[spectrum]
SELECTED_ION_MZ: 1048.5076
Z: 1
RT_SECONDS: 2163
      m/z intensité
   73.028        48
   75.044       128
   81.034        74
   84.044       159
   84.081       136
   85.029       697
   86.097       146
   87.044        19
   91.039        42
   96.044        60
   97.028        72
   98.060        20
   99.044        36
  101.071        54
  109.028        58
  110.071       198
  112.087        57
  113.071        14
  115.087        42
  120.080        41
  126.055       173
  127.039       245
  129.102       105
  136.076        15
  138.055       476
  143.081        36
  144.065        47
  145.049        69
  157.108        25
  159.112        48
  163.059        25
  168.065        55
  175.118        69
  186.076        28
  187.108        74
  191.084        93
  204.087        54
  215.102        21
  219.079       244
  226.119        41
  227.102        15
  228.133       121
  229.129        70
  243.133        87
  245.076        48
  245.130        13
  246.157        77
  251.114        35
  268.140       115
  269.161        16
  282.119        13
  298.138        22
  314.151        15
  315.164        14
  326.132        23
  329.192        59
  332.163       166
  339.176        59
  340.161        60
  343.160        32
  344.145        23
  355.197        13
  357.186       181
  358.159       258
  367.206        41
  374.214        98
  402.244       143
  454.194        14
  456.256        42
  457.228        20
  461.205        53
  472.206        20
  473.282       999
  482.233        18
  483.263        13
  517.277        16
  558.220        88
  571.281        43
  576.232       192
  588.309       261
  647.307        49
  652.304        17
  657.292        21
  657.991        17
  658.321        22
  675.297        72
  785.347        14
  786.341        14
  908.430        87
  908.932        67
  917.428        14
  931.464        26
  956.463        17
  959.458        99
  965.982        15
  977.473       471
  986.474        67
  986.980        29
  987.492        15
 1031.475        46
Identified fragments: immonium E-H2O 84.044 | immonium L/I 86.097 | immonium Q 101.071 | immonium R-NH3 112.087 | a2 191.084 | b2 219.079 | y2 246.157 | internal EDV-H2O 326.132 | b3 332.163 | internal DVQ 343.160 | internal EDV 344.145 | internal LED 358.159 | y3 374.214 | y4-NH3 456.256 | internal LEDV 457.228 | b4 461.205 | internal EDVQ 472.206 | y4 473.282 | b5-H2O 558.220 | y5-NH3 571.281 | b5 576.232 | y5 588.309 | a6 647.307 | b6-H2O 657.292 | b6 675.297 | b7-H2O 785.347 | a8 931.464 | b8 959.458 | p-NH3 1031.475
Potential peptides:
1) SMLEDVQRA 0.99
Mods: none
Formula: C42H73N13O16S
Calculated mass: 1047.5019 Da
Backbone bonds with an ion: 7 of 8
Source protein: RNA-binding protein 28 (RBM28, Q9NW13)
Observed mass: 1047.500 Da
Residues the ladder does not order: S1-M2

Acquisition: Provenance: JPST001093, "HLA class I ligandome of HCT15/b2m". This sample is of Homo sapiens origin. Prep note: protease digestion skipped. MS/MS acquired on Q Exactive.